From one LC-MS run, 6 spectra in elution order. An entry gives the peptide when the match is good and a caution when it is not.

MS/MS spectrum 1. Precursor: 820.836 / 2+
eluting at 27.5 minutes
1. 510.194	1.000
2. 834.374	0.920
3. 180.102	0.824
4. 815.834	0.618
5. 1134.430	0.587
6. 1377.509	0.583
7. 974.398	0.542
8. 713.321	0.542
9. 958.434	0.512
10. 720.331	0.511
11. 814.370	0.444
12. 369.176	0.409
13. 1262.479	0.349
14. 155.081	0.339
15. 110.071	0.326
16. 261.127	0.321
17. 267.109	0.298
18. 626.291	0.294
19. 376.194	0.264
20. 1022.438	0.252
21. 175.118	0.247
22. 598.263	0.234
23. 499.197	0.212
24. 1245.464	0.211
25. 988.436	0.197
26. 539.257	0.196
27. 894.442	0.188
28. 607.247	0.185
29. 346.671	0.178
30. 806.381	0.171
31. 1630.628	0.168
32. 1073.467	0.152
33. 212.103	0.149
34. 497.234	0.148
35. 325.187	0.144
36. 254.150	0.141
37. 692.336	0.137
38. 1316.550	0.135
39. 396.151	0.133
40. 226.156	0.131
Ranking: no confident match

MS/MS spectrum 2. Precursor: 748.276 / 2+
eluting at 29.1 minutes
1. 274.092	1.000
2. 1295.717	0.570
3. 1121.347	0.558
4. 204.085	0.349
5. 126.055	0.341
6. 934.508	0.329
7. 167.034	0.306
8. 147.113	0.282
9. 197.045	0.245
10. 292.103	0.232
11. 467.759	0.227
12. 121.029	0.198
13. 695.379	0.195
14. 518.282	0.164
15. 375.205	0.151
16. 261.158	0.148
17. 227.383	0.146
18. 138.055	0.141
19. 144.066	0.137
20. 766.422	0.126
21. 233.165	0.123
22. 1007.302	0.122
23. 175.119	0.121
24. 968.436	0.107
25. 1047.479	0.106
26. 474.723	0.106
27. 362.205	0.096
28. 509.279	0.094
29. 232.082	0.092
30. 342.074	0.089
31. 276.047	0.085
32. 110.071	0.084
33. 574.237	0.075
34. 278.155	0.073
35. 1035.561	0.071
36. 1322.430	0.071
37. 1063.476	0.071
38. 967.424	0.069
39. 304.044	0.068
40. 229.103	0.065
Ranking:
  C[+39.9949]C[+57.0215]EDGMRDNPMK | very likely, 90%
Share of listed intensity explained: 20% | Stretches of unproven order: C1-C2, G5-D8
Ion assignments: 147.113 [y1]; 278.155 [y2]; 375.205 [y3]; 474.723 [y8++]; 1063.476 [y9]; 304.044 [b2]; 1007.302 [b8]; 1121.347 [b9]; 276.047 [a2]

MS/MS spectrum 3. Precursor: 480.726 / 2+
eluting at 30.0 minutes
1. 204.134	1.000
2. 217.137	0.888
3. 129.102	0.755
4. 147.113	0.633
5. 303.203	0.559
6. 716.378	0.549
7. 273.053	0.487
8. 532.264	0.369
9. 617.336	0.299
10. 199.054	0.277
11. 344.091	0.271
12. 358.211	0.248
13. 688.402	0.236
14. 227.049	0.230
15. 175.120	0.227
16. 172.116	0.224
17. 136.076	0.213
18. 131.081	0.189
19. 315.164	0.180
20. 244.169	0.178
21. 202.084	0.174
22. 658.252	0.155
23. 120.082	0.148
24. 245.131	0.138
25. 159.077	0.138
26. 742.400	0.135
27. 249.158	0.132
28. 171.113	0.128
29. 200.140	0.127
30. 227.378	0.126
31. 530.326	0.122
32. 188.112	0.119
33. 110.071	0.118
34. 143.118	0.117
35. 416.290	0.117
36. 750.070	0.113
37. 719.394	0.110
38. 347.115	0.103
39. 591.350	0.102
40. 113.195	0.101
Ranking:
  C[+39.9949]EASNIVGK | likely, 75%
  none of these | long shot, 25%
Ion assignments: 147.113 [y1]; 204.134 [y2]; 303.203 [y3]; 416.290 [y4]; 530.326 [y5]; 688.402 [y7]; 273.053 [b2]; 344.091 [b3]; 658.252 [b6]; 129.102 [y1-H2O]; 315.164 [int(SNI)]

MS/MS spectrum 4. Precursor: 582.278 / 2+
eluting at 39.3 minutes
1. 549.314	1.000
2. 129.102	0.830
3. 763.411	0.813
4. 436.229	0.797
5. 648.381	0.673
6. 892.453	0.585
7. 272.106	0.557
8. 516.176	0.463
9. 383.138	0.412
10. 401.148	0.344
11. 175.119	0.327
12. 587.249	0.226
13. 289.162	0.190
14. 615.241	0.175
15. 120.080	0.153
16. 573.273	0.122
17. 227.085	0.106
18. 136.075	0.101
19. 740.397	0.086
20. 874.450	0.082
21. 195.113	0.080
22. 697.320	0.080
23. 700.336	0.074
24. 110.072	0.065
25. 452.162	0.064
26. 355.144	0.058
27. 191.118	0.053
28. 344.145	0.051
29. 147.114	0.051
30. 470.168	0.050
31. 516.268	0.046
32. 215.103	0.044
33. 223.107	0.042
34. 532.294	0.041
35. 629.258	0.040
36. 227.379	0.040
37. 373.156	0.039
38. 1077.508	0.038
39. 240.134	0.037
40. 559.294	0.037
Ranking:
  C[+39.9949]KEDVIFNR | likely, 75%
  none of these | long shot, 25%
Ion assignments: 175.119 [y1]; 289.162 [y2]; 436.229 [y3]; 549.314 [y4]; 648.381 [y5]; 763.411 [y6]; 892.453 [y7]; 272.106 [b2]; 401.148 [b3]; 516.176 [b4]; 615.241 [b5]; 874.450 [y7-H2O]; 383.138 [b3-H2O]; 373.156 [a3]; 587.249 [a5]; 573.273 [parent-H2O++]; 215.103 [int(DV)]; 344.145 [int(EDV)]; 120.080 [Imm-F]

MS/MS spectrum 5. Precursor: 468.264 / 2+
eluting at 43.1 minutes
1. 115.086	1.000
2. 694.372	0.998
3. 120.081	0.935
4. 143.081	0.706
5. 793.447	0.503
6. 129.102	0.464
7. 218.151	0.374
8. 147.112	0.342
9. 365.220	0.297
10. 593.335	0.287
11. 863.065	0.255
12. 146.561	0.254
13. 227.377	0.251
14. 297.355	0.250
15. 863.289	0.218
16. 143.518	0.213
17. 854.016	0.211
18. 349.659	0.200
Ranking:
  AAVTS[+27.9949]LFAK | very likely, 85%
  none of these | long shot, 15%
Share of listed intensity explained: 76% | Stretches of unproven order: S5-L6
Ion assignments: 147.112 [y1]; 218.151 [y2]; 365.220 [y3]; 593.335 [y5]; 694.372 [y6]; 793.447 [y7]; 143.081 [b2]; 129.102 [y1-H2O]; 115.086 [a2]; 120.081 [Imm-F]

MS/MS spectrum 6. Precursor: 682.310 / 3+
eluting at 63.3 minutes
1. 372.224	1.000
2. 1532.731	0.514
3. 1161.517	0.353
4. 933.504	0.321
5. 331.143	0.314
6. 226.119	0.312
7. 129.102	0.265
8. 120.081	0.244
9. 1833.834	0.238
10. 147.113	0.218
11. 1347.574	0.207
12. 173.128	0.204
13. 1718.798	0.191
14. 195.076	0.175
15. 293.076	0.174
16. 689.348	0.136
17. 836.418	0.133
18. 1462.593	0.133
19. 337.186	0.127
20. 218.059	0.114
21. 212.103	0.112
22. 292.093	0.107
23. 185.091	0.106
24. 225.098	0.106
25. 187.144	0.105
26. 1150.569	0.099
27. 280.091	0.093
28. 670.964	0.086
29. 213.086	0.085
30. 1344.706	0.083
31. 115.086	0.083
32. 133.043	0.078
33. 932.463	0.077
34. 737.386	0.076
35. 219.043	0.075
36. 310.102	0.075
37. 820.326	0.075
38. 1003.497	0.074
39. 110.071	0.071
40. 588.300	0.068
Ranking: no peptide assigned

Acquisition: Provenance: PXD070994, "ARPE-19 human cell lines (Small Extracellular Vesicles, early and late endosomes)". The sample under study is from Homo sapiens. Fractions in SDS/DTT were cleaned with 8 M urea on filter columns, reduced and alkylated, then trypsin-digested overnight. Nano-LC on in-house C18 columns with a 113 min gradient, positive-mode top-15 DDA HCD on an Orbitrap; label-free. Proteolysis was carried out with trypsin. Source instrument: Q Exactive HF.